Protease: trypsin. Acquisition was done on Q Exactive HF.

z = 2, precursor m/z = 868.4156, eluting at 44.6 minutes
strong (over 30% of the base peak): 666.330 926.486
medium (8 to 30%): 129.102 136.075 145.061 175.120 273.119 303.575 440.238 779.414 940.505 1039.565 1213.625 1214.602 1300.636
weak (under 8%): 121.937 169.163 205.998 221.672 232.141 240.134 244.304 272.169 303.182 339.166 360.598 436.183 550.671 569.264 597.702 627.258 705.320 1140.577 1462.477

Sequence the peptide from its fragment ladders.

Precursor (2+) at m/z 868.4156: neutral mass 1734.817 Da.

y ions: C-terminus first, starting mass water plus a proton (19.018):
y1 175.120: +156.102 = R
y2 232.141: +57.021 = G
y3 303.182: +71.041 = A
y4 440.238: +137.056 = H
y6 666.330: +226.092 = possibly E + P
y7 779.414: +113.084 = L/I
y8 926.486: +147.072 = F
y9 1039.565: +113.079 = L/I
y10 1213.625: +174.060 = C(+71.04)
End of the y ladder to MH+: 522.20 = residues not identified by this step

b ions read from the N-terminal end; the starting point is a proton (1.007):
b2 145.061: +144.054 = possibly G + S
b3 273.119: +128.058 = Q
b4 436.183: +163.064 = Y

Joining the ladders at b 436.183 and y 1213.625: 87.02 = S

That gives [gap 144.054]QYSC(pam)LFL[gap 226.092]HAGR; these steps do not settle the rest. Mass does not tell L from I, so L stands for either.

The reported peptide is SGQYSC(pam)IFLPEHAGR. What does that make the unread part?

SG accounts for the 144.054 gap (calc. 144.053).
PE accounts for the 226.092 gap (calc. 226.095).
Total: 1734.815 Da calculated, 1734.817 Da from the precursor.

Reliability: 99%
Peaks accounted for: y6 = 666.330 | y8 = 926.486 | y7 = 779.414 | y11 = 1300.636 | y9 = 1039.565 | b3 = 273.119 | y10 = 1213.625 | y4 = 440.238 | y1 = 175.120 | b2 = 145.061 | imm Y = 136.075 | y3 = 303.182 | y2 = 232.141 | b4 = 436.183